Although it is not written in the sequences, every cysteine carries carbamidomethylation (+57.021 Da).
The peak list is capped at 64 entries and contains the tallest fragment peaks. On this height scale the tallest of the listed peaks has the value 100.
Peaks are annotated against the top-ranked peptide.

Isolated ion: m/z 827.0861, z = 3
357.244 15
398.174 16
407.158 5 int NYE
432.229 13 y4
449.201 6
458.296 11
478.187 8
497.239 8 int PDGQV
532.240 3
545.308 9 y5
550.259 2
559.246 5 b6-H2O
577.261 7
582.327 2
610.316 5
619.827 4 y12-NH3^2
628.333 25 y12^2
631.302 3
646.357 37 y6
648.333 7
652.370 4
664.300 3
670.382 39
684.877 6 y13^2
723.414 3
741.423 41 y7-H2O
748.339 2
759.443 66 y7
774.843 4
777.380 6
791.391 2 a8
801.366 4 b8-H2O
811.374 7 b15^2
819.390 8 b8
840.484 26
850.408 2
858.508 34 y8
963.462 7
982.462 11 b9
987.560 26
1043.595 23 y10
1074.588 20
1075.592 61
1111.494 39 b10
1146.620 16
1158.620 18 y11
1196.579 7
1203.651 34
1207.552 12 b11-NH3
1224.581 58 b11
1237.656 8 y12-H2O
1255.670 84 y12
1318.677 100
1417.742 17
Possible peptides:
  SSSSVEKNYELPDGQVITIGAER (0.99)
Mods: none | Precursor error: +5.1 ppm | Share of listed intensity explained: 53% | Bond coverage: 11 of 22 | Protein's organism: Arabidopsis thaliana | Observed mass: 2478.236 Da | Order not shown by the fragments: S1-N8, G14-Q15, G20-R23

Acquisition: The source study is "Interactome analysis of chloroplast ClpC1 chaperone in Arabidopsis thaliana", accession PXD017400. Origin (species): Arabidopsis thaliana. Experimental condition: material: rosette leaf, StrepTactin affinity eluate. Enzyme: trypsin. Instrument | Q Exactive.